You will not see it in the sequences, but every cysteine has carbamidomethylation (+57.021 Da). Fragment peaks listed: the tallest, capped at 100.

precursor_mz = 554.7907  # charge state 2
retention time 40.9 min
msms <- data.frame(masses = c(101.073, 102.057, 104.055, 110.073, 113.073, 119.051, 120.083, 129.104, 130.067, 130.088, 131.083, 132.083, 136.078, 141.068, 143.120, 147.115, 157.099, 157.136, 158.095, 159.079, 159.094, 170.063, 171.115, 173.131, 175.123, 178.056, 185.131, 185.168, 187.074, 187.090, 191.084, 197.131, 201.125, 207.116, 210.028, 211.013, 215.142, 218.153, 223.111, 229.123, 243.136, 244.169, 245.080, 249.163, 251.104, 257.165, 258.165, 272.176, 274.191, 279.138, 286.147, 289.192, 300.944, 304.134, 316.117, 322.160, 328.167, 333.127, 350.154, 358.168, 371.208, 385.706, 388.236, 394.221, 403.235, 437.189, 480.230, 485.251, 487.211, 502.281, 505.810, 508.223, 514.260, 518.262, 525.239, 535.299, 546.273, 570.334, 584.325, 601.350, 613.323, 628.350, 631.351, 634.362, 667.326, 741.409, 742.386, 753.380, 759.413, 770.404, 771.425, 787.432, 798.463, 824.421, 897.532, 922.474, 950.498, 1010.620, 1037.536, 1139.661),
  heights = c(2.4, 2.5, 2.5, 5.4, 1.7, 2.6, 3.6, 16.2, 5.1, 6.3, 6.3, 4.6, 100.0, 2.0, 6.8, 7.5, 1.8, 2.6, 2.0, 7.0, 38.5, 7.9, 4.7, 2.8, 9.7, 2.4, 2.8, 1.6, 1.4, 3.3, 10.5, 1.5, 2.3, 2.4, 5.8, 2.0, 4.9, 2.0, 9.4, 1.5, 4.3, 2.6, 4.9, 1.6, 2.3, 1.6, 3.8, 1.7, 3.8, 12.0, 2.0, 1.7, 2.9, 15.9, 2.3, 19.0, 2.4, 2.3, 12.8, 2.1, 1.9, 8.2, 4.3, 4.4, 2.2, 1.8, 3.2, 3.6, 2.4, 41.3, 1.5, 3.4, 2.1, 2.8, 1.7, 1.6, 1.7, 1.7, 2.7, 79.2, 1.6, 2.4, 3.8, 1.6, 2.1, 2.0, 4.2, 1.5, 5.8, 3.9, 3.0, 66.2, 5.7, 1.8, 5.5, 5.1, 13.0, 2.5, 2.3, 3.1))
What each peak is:
  136.078 immonium Y
  601.350 y5
  787.432 y6
  502.281 y4
  159.094 immonium W
  322.160 int(YW-CO)
  304.134 b3-H2O
  950.498 y7
  350.154 int(YW)
  175.123 y1
  223.111 int(SY-CO)
  385.706 y6-NH3^2
  159.079 b2
  131.083 a2
  394.221 y6^2
  388.236 y3
  770.404 y6-NH3
  274.191 y2
  485.251 y4-NH3
  508.223 b4
  480.230 a4
  584.325 y5-NH3
  328.167 int(VNN)
  1037.536 y8
  251.104 int(SY)
  158.095 y1-NH3
  141.068 b2-H2O
  371.208 y3-NH3
  437.189 int(SYW)
  546.273 prec-NH3^2
  257.165 y2-NH3
Rank 1: ASYWVNNVR
ID confidence: near certain
Mods: none
Chemical formula: C50H73N15O14
Calculated monoisotopic mass: 1107.5461 Da
Error: +18.7 ppm
Explained intensity: 66%
Backbone bonds with an ion: 8 of 8
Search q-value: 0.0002
Organism: Brochothrix thermosphacta

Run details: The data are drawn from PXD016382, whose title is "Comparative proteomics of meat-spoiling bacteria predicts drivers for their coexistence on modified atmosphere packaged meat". Sample details: material: bacterial cells; medium: meat simulation medium; time: exponential growth phase. Protease: trypsin. Tandem mass spectra were obtained on Q Exactive HF-X by means of HCD fragmentation.